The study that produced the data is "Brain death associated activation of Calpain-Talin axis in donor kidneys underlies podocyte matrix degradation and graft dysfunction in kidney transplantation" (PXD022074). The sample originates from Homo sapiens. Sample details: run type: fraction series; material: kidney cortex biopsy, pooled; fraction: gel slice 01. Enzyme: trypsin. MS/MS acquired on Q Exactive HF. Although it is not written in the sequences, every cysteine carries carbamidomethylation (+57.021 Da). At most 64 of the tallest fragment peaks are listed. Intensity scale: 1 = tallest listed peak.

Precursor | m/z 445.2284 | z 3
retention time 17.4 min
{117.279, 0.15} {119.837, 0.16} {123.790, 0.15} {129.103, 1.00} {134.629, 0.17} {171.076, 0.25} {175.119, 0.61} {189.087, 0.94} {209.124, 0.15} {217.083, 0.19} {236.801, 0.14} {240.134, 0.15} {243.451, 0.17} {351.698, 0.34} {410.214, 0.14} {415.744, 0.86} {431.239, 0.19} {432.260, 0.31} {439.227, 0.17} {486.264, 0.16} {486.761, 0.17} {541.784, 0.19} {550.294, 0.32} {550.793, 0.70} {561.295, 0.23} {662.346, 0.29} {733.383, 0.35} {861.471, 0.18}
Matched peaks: y1 +R (175.119), y3 +KE (432.260), y4 +E (561.295), y5 +T (662.346), y6 +A (733.383), y7 +K (861.471), y7^2+ (431.239), b2 +SE (217.083), y8-H2O^2+ (486.264), y8-NH3^2+ (486.761), y9-H2O^2+ (550.294), y9-NH3^2+ (550.793), a2 (189.087), p-H2O^3+ (439.227)
Top hit: SEQQKATEKER
Assignment confidence: 99%
Formula: C53H92N18O22; Monoisotopic mass: 1332.6634 Da; Error: +0.0 ppm; Matched intensity: 54%; Bonds covered: 7 of 10; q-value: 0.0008; Protein: Nuclear mitotic apparatus protein 1 (NUMA1, Q14980); Protein positions: 682-692; Protein's organism: Homo sapiens; Residues whose order the peaks leave open: S1-E2, K9-E10